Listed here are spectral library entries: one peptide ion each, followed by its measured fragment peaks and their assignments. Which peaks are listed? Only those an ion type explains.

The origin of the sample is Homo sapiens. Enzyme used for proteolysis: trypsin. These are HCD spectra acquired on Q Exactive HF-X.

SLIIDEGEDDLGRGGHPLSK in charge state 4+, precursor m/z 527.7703
147.112 | 9 <y1>;
159.076 | 4 <int(EG-28)>;
171.113 | 18 <int(LG)>;
173.128 | 100 <a2>;
183.112 | 9 <b2-18>;
183.148 | 4 <int(PL-28)>;
187.071 | 5 <int(EG)>;
199.180 | 37 <int(LI-28)>;
201.123 | 71 <b2>;
211.143 | 3 <int(PL)>;
216.133 | 2 <y2-18>;
217.082 | 22 <int(DE-28)>;
227.175 | 9 <int(LI)>;
229.117 | 13 <int(ID)>;
234.144 | 12 <y2>;
245.076 | 14 <int(DE)>;
298.174 | 4 <int(PLS)>;
302.097 | 5 <int(DEG)>;
314.207 | 17 <b3>;
342.200 | 5 <int(IID)>;
444.281 | 22 <y4>;
454.754 | 3 <y9^2>;
511.301 | 7 <y10^2>;
568.813 | 9 <y11^2>;
626.326 | 17 <y12^2>;
682.338 | 2 <y13-17^2>;
690.843 | 7 <y13^2>;
710.352 | 4 <y14-18^2>;
710.834 | 8 <y14-17^2>;
719.357 | 46 <y14^2>;
774.875 | 7 <y15-18^2>;
783.876 | 23 <y15^2>;
832.393 | 7 <y16-18^2>;
832.884 | 8 <b16^2>;
841.390 | 52 <y16^2>;
897.924 | 7 <y17^2>
Confidence: 0.99

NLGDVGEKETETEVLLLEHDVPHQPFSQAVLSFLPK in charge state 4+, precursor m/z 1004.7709
357.248 | 11 <y3>;
363.177 | 14 <int(PHQ)>;
400.183 | 25 <b4>;
499.249 | 11 <b5>;
667.381 | 38 <y12^2>;
692.816 | 15 <b13-18^2>;
701.818 | 32 <b13^2>;
704.431 | 18 <y6>;
722.405 | 17 <y13-18^2>;
742.349 | 11 <b14-18^2>;
751.356 | 27 <b14^2>;
803.495 | 15 <y7>;
807.898 | 13 <b15^2>;
808.392 | 16 <b15^2 iso1>;
848.464 | 18 <y15^2>;
852.429 | 11 <b23^3>;
852.757 | 20 <b23^3 iso1>;
874.549 | 15 <y8>;
895.115 | 42 <b24^3>;
955.500 | 9 <y17^2>;
976.486 | 11 <b26^3>;
1000.262 | 9 <precursor-18^4>;
1000.509 | 27 <precursor-17^4>;
1000.765 | 31 <precursor-17^4 iso1>;
1002.590 | 9 <y9>;
1024.036 | 24 <y18^2>;
1071.851 | 14 <b29^3>;
1088.574 | 19 <y19^2>;
1089.613 | 29 <y10>;
1104.875 | 9 <b30^3>;
1142.573 | 28 <b31^3>;
1161.083 | 38 <b21^2>;
1172.543 | 14 <b11>;
1201.642 | 21 <y21^2>;
1209.597 | 9 <b22^2>;
1263.634 | 9 <y34^3>;
1278.136 | 26 <b23^2>;
1333.749 | 100 <y12>;
1342.163 | 31 <b24^2>;
1402.635 | 13 <b13>;
1695.900 | 12 <y15>
Confidence: 0.99

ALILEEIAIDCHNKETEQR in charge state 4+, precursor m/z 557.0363
157.133 | 100 <a2>;
175.118 | 30 <y1>;
185.128 | 58 <b2>;
199.180 | 55 <int(LI-28)>;
215.139 | 43 <int(LE-28)>;
227.175 | 32 <int(LI)>;
231.094 | 6 <int(ET)>;
243.133 | 30 <int(LE)>;
259.092 | 16 <int(EE)>;
298.212 | 15 <b3>;
303.177 | 18 <y2>;
314.168 | 7 <int(EIA)>;
354.161 | 10 <int(LEE-18)>;
372.176 | 25 <int(LEE)>;
443.211 | 9 <int(EEIA)>;
533.264 | 12 <y4>;
572.759 | 22 <y9^2>;
630.271 | 35 <y10^2>;
662.306 | 8 <y5>;
669.371 | 21 <b6>;
686.816 | 41 <y11^2>;
713.817 | 8 <y12-17^2>;
722.334 | 83 <y12^2>;
778.874 | 46 <y13^2>;
790.392 | 8 <y6>;
834.391 | 12 <y14-18^2>;
834.877 | 7 <y14-17^2>;
843.394 | 39 <y14^2>;
898.900 | 9 <y15-18^2>;
904.452 | 13 <y7>;
907.917 | 43 <y15^2>;
964.457 | 14 <y16^2>
Confidence: 0.99